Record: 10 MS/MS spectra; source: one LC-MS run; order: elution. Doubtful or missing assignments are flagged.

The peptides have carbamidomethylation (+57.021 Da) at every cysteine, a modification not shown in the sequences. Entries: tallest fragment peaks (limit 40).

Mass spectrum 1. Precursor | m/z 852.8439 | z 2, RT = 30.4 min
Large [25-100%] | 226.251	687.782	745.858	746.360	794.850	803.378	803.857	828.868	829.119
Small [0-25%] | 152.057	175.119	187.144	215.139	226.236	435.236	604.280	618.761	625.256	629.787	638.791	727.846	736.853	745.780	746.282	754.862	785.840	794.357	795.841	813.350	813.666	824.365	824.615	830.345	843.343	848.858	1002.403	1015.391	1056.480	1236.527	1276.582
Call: TLSS[Phospho]PHGQAGSS[Phospho]PYR (0.65); else TLSS[Phospho]PHGQAGS[Phospho]SPYR (0.10); else TLS[Phospho]SPHGQAGSS[Phospho]PYR (0.10); else anything else (0.15)
Observed mass: 1703.673 Da
Fragment assignments under the best match: y1 at 175.119; y3 at 435.236; y6 at 746.282; y9 at 1002.403; y11 at 1236.527; y11^2+ at 618.761; y13^2+ at 745.780; b2 at 215.139; a2 at 187.144; p-H3PO4^2+ at 803.857

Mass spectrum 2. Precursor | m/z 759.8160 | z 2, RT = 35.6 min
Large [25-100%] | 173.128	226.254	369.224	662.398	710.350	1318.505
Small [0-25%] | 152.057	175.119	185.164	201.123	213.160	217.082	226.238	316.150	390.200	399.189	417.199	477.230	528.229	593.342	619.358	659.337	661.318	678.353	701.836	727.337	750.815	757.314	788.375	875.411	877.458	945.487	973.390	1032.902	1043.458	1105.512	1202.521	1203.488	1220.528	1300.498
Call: SIDTESES[Phospho]ISQDK (0.95)
Formula: C57H96N15O31P
Theoretical neutral mass: 1517.6134 Da
Mass error: +2.6 ppm
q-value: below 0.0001
Observed mass: 1517.617 Da
Fragment assignments: y3 at 390.200; y4 at 477.230; y6 at 757.314; y8 at 973.390; y10 at 1203.488; y11 at 1318.505; b2 at 201.123; b3 at 316.150; b4 at 417.199; y6-H3PO4 at 659.337; y7-H3PO4 at 788.375; y8-H3PO4 at 875.411; y10-H3PO4 at 1105.512; y11-H3PO4 at 1220.528; y11-H2O at 1300.498; b4-H2O at 399.189; b5-H2O at 528.229; a2 at 173.128; p-H2O^2+ at 750.815

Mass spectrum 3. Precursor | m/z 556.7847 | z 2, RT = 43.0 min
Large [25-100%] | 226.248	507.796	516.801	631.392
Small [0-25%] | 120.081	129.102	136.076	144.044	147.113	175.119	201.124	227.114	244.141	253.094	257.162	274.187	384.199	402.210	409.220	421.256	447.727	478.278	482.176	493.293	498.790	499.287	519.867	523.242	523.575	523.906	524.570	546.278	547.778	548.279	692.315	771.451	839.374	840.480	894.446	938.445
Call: SRAS[Phospho]PLFVR (0.99)
Formula: C46H78N15O15P
Theoretical neutral mass: 1111.5539 Da
Mass error: +0.8 ppm
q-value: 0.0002
Observed mass: 1111.555 Da
Fragment assignments: y1 at 175.119; y2 at 274.187; y3 at 421.256; y5 at 631.392; b2 at 244.141; b4 at 482.176; b6 at 692.315; b7 at 839.374; b8 at 938.445; y2-NH3 at 257.162; y7-H3PO4 at 771.451; b2-NH3 at 227.114; b4-H3PO4 at 384.199; b8-H3PO4 at 840.480; p-H3PO4^2+ at 507.796; p-H2O^2+ at 547.778; Imm-F at 120.081; p-H2O^2+ isotope at 548.279

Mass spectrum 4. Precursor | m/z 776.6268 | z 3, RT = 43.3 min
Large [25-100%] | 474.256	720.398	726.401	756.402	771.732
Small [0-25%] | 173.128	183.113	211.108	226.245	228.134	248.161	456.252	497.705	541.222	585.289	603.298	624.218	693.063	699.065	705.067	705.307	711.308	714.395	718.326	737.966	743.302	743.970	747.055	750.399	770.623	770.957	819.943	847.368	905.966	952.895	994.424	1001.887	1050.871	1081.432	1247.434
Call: LNLDRS[Phospho]S[Phospho]GDESM[Oxidation]EDEPETK (0.99)
Formula: C85H140N24O46P2S
Theoretical neutral mass: 2326.8549 Da
Mass error: +1.6 ppm
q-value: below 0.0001
Observed mass: 2326.859 Da
Fragment assignments: y2 at 248.161; y4 at 474.256; y5 at 603.298; y6 at 718.326; y7 at 847.368; y8^2+ at 497.705; y9 at 1081.432; y9^2+ at 541.222; y17^2+ at 1050.871; b2 at 228.134; b10 at 1247.434; b10^2+ at 624.218; y5-H2O at 585.289; y17-H3PO4^2+ at 1001.887; b2-NH3 at 211.108; p-H3PO4^3+ at 743.970; p-H2O^3+ at 770.623; p-NH3^3+ at 770.957

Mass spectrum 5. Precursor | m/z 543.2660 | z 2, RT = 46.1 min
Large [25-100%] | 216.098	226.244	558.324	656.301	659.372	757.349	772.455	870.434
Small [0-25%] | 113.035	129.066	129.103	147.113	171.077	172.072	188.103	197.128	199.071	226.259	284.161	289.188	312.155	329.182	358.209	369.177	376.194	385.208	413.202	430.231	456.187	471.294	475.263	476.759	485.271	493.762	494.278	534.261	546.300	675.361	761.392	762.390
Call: TNLTSLS[Phospho]AAK (0.99)
Formula: C42H77N12O19P
Theoretical neutral mass: 1084.5166 Da
Mass error: +0.8 ppm
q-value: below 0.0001
Observed mass: 1084.517 Da
Fragment assignments: y1 at 147.113; y3 at 289.188; y4 at 456.187; y6 at 656.301; y7 at 757.349; y8 at 870.434; b2 at 216.098; b3 at 329.182; b4 at 430.231; y1-H2O at 129.103; y4-H3PO4 at 358.209; y5-H3PO4 at 471.294; y6-H3PO4 at 558.324; y7-H3PO4 at 659.372; y8-H3PO4 at 772.455; b2-NH3 at 199.071; b3-NH3 at 312.155; b4-NH3 at 413.202; a2 at 188.103; p-H3PO4^2+ at 494.278; p-H2O^2+ at 534.261

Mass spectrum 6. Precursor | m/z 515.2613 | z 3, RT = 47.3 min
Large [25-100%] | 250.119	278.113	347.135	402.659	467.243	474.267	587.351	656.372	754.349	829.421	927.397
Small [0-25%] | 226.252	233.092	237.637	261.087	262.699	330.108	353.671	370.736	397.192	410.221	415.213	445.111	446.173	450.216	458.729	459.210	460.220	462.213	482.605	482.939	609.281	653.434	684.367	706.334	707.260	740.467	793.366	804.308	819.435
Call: KKPVVTSPFMSS[Phospho]R (0.45); else KKPVVTSPFMS[Phospho]SR (0.45)
Observed mass: 1542.762 Da
Fragment assignments under the best match: y5 at 707.260; y6 at 804.308; y6^2+ at 402.659; y7^2+ at 446.173; b6 at 653.434; b7 at 740.467; b7^2+ at 370.736; y4-H3PO4 at 462.213; y5-H3PO4 at 609.281; y6-H3PO4 at 706.334; y6-H3PO4^2+ at 353.671; y7-H3PO4 at 793.366; p-H3PO4^3+ at 482.605; p-H3PO4^3+ isotope at 482.939

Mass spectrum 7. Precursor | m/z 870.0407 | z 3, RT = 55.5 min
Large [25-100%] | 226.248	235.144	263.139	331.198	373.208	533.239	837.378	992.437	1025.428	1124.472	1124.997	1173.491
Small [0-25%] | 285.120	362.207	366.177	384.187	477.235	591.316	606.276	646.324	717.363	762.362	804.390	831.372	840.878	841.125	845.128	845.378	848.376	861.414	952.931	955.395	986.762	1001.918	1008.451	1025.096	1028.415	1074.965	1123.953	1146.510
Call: YVVDEPSKDETTSES[Phospho]GSALCPEK (0.80); else YVVDEPSKDETTS[Phospho]ESGSALCPEK (0.10)
Observed mass: 2607.100 Da
Fragment assignments under the best match: y3 at 373.208; y4 at 533.239; y5 at 646.324; y6 at 717.363; y7 at 804.390; y8 at 861.414; y9 at 1028.415; y18^2+ at 1001.918; y20^2+ at 1123.953; y21^2+ at 1173.491; b2 at 263.139; b3 at 362.207; b4 at 477.235; b5 at 606.276; y11-H3PO4 at 1146.510; y18-H3PO4^2+ at 952.931; y20-H3PO4^2+ at 1074.965; a2 at 235.144; p-H3PO4^3+ at 837.378

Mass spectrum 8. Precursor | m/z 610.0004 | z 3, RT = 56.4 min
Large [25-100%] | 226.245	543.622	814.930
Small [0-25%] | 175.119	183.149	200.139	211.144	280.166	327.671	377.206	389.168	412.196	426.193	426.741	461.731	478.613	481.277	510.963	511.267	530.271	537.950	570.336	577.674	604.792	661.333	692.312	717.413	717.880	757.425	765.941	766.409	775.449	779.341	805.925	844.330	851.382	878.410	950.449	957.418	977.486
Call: AKPPIIVTRDS[Phospho]PNALR (0.85); else anything else (0.15)
Formula: C77H135N24O25P
Theoretical neutral mass: 1826.9768 Da
Mass error: +1.4 ppm
Observed mass: 1826.979 Da
Fragment assignments: y1 at 175.119; y5 at 570.336; y10^2+ at 604.792; y11^2+ at 661.333; y12^2+ at 717.880; y13^2+ at 766.409; y14^2+ at 814.930; y14^3+ at 543.622; b2 at 200.139; y13-H3PO4^2+ at 717.413; y14-H3PO4^2+ at 765.941; y14-H2O^2+ at 805.925; b3-NH3 at 280.166

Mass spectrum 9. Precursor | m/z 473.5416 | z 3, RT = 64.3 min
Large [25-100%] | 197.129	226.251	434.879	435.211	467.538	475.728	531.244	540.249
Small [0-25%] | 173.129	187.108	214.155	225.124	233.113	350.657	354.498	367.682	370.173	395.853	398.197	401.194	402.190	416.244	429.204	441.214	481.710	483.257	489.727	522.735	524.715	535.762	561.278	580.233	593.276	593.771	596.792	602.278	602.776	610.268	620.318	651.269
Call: QLES[Phospho]FNHLHDV (0.99)
Formula: C59H88N17O22P
Theoretical neutral mass: 1417.6027 Da
Mass error: +0.2 ppm
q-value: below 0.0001
Observed mass: 1417.603 Da
Fragment assignments: y2 at 233.113; y3 at 370.173; y4 at 483.257; y5 at 620.318; y6^2+ at 367.682; y7^2+ at 441.214; y8^2+ at 524.715; b10^2+ at 651.269; y8-H3PO4^2+ at 475.728; y9-H3PO4^2+ at 540.249; y9-H2O^2+ at 580.233; y10-H3PO4^2+ at 596.792; b2-NH3 at 225.124; b10-H3PO4^2+ at 602.278; a2 at 214.155; p-H2O^3+ at 467.538; b10-H3PO4^2+ isotope at 602.776

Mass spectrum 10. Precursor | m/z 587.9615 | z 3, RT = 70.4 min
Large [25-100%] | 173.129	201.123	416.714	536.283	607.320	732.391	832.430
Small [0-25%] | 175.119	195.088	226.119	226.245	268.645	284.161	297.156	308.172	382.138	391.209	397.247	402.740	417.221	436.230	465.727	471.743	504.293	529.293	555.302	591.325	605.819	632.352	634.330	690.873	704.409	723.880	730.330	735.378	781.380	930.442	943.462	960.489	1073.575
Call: TVT[Phospho]LGHIQPQAPTYR (0.99)
Formula: C75H121N22O25P
Theoretical neutral mass: 1760.8611 Da
Mass error: +0.9 ppm
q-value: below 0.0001
Observed mass: 1760.863 Da
Fragment assignments: y1 at 175.119; y4 at 536.283; y4^2+ at 268.645; y5 at 607.320; y6 at 735.378; y7 at 832.430; y8 at 960.489; y9 at 1073.575; y10^2+ at 605.819; y11^2+ at 634.330; y12^2+ at 690.873; y13^2+ at 781.380; b2 at 201.123; b3 at 382.138; b8 at 930.442; b8^2+ at 465.727; y8-NH3 at 943.462; y8-H2O^2+ at 471.743; y13-H3PO4^2+ at 732.391; b3-H3PO4 at 284.161; b4-H3PO4 at 397.247; b6-H3PO4 at 591.325; b7-H3PO4 at 704.409; b10-H3PO4^2+ at 529.293; a2 at 173.129; p-H3PO4^3+ at 555.302; int GH at 195.088; int QP at 226.119; int PQA at 297.156; int LGH at 308.172; int GHIQ at 436.230

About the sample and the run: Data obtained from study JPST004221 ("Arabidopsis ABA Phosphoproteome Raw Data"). Biological source: Arabidopsis thaliana. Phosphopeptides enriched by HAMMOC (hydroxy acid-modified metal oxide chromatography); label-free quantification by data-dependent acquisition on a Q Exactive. Experimental condition: strain: Col-0; genotype: wild type; material: root; treatment: abscisic acid (ABA); dose: 50 µM; time: 0 min; extract: phosphopeptide enrichment (HAMMOC). The digest was prepared with trypsin. The spectra come from Q Exactive, and fragmentation was by HCD.